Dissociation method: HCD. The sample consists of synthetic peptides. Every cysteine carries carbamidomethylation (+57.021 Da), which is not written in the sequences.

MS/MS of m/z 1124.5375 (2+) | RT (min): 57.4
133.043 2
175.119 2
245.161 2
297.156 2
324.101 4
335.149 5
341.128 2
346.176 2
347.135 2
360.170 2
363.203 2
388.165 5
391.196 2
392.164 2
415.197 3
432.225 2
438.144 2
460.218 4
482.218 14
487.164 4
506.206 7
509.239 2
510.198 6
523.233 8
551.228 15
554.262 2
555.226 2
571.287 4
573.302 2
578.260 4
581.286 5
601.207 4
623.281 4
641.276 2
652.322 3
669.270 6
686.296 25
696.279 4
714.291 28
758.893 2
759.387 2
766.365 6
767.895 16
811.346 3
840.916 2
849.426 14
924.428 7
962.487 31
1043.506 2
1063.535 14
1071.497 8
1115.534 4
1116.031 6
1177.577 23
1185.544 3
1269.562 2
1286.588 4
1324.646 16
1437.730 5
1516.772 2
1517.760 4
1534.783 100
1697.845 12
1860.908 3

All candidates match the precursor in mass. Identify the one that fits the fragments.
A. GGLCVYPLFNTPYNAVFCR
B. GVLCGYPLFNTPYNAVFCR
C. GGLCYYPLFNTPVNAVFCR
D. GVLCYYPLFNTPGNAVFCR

Choose C, GGLCYYPLFNTPVNAVFCR.

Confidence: 99%
Peak labels: 175.12 -> y1 | 335.15 -> y2 | 482.22 -> y3 | 581.29 -> y4 | 652.32 -> y5 | 766.37 -> y6 | 962.49 -> y8 | 1063.54 -> y9 | 1177.58 -> y10 | 1324.65 -> y11 | 1437.73 -> y12 | 1534.78 -> y13 | 767.90 -> y13 2+ | 1697.85 -> y14 | 849.43 -> y14 2+ | 1860.91 -> y15 | 388.17 -> b4 | 551.23 -> b5 | 714.29 -> b6 | 811.35 -> b7 | 924.43 -> b8 | 1071.50 -> b9 | 1185.54 -> b10 | 1286.59 -> b11 | 1516.77 -> y13-H2O | 1517.76 -> y13-NH3 | 758.89 -> y13-H2O 2+ | 759.39 -> y13-NH3 2+ | 840.92 -> y14-NH3 2+ | 696.28 -> b6-H2O | 1269.56 -> b11-NH3 | 360.17 -> a4 | 523.23 -> a5 | 686.30 -> a6 | 1043.51 -> a9 | 1115.53 -> precursor-H2O 2+ | 1116.03 -> precursor-NH3 2+ | 324.10 -> internal CY | 432.23 -> internal NAVF | 460.22 -> internal FNTP | 487.16 -> internal CYY | 573.30 -> internal PLFNT | 133.04 -> Imm-C(cam)